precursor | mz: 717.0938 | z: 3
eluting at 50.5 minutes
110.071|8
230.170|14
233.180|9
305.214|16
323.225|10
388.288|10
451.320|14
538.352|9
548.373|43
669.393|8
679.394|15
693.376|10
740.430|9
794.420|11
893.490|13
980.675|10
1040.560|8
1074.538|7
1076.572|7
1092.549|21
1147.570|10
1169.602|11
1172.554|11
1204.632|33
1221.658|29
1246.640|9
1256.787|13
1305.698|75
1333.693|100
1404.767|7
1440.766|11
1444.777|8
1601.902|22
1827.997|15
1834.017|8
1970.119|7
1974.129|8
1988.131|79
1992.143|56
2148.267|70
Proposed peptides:
* (tmtpro)-TGTETVFEK(tmtpro)PK(tmtpro) [high]
Formula: C79[13C]21H164N16[15N]6O28; Calculated monoisotopic mass: 2148.2612 Da; Precursor error: -0.8 ppm; Share of listed intensity explained: 20%; Bonds covered: 7 of 10; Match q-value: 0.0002; Source protein: Musculoskeletal embryonic nuclear protein 1 (Mustn1, Q80XX4); Species: Rattus norvegicus; Order not shown by the fragments: T1-E4
Matched peaks:
305.214: cleaved tag
451.320: y1
548.373: y2
693.376: b4
794.420: b5
893.490: b6
980.675: y3
1040.560: b7
1169.602: b8
1256.787: y5
1601.902: b9

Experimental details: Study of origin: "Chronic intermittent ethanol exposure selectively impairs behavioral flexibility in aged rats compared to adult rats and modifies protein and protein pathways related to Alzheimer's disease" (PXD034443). Source organism: Rattus norvegicus. The sample: material: hippocampus; time: aged (70 weeks old at start); tmt mix: ethanol gavage and water gavage rats; fraction: 8. Proteolysis: trypsin. Spectra were acquired on Q Exactive HF.